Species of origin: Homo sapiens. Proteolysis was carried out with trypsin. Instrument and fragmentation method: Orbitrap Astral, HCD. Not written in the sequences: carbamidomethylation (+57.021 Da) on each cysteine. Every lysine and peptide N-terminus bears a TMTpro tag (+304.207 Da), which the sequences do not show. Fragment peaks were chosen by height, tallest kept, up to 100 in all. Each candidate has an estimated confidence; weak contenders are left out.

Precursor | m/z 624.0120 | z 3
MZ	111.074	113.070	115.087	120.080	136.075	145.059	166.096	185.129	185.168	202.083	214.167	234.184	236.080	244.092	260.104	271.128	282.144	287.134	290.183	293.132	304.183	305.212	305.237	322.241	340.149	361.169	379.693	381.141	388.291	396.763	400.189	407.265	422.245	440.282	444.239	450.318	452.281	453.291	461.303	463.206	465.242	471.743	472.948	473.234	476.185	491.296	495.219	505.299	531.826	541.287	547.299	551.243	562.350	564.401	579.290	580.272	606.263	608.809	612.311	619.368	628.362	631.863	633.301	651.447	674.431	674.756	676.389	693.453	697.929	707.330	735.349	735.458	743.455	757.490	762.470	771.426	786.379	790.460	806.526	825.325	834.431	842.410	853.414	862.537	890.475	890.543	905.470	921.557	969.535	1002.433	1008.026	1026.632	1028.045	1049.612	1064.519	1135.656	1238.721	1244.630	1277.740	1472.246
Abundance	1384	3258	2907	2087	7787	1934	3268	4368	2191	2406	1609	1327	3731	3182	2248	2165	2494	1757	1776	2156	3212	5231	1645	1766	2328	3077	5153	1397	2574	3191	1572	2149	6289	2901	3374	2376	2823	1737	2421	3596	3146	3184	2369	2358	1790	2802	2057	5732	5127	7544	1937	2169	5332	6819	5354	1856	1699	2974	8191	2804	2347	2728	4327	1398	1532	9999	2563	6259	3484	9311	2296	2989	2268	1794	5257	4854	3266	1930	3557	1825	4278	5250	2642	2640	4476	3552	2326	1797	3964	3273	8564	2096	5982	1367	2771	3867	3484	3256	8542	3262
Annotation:
- 564.40: y2+
- 693.45: y3+
- 579.29: b2+
- 305.21: whole tag
- 806.53: y4+
- 465.24: b1+
- 452.28: y5-H2O++
- 1064.52: b6+
- 921.56: y5+
- 1049.61: y6+
Top hit: CNELQDIEKI
Chance of being right: 0.85
Also possible: something else, probability 0.15
Modifications: only the fixed ones; Precursor mass error: -1.1 ppm; Matched intensity: 12%; Cleavages seen: 7 of 9; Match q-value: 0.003; Observed mass: 1869.014 Da